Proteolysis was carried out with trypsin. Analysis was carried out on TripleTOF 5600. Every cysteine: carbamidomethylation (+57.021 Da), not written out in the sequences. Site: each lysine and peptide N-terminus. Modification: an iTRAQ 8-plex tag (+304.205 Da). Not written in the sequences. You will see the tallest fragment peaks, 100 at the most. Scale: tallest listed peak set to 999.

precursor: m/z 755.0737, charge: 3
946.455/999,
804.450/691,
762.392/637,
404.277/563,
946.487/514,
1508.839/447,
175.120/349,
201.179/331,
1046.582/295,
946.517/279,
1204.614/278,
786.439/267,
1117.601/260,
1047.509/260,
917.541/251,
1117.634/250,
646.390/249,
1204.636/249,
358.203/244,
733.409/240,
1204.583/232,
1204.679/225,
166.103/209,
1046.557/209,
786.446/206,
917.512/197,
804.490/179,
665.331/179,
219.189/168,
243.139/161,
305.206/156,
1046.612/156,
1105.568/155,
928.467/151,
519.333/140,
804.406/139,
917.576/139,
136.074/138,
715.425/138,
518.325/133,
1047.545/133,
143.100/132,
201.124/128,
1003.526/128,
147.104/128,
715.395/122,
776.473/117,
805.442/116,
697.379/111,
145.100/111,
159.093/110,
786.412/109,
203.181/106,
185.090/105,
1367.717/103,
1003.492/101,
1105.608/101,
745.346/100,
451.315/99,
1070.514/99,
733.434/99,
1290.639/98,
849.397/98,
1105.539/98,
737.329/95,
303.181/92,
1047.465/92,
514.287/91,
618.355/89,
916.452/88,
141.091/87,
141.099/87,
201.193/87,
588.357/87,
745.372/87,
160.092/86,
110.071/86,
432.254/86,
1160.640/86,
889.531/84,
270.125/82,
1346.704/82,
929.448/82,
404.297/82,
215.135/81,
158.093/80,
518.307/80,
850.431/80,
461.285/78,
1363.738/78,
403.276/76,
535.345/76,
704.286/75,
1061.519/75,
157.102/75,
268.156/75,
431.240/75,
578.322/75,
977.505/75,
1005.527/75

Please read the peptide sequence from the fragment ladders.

Charge 3+ and m/z 755.0737 put the neutral mass of the precursor at 2262.199 Da.

y ladder (C-terminus first), start = water + proton (19.018):
y1 175.120: +156.102 = R
y2 303.181: +128.061 = Q
y3 431.240: +128.059 = Q
y5 665.331: +234.091 = a gap that may be A + Y, or F + S (this step gives no order)
y6 762.392: +97.061 = P
y8 946.487: +184.095 = a gap that may be P + S (this step gives no order)
Difference between MH+ and the last y ion: 1316.72 = a gap (residues unknown)

b series (read from the N-terminus; start 1.007, a proton):
b1 404.277: +403.270 = V with the terminal +304.21
b2 518.325: +114.048 = N
b3 646.390: +128.065 = Q
b4 733.409: +87.019 = S
b5 804.450: +71.041 = A
b6 917.541: +113.091 = L/I
b7 1046.582: +129.041 = E
b8 1117.601: +71.019 = A

From b 1117.601, y 946.487 and the neutral mass: 200.13 = a gap that may be L/I + S, or T + V (this step gives no order)

Together the steps give VNQSALEA<gap 200.13><gap 184.095>P<gap 234.091>QQR, with each open stretch written as its mass. Read L as L or I.

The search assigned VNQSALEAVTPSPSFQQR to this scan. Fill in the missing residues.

200.13 Da is VT, whose residues add up to 200.116.
184.095 Da is PS, whose residues add up to 184.085.
234.091 Da is SF, whose residues add up to 234.100.
The whole peptide comes to 2262.191 Da, against 2262.199 measured.

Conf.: secure
Interpreted peaks: {"y1-NH3": 158.093, "y1": 175.120, "y2": 303.181, "b1": 404.277, "y3": 431.240, "b2": 518.325, "b3": 646.390, "y5": 665.331, "b4-H2O": 715.395, "b4": 733.409, "y6-NH3": 745.372, "y6": 762.392, "b5-H2O": 786.439, "b5": 804.450, "b6": 917.541, "y8-H2O": 928.467, "y8-NH3": 929.448, "y8": 946.487, "b7": 1046.582, "y9": 1047.509, "b8": 1117.601}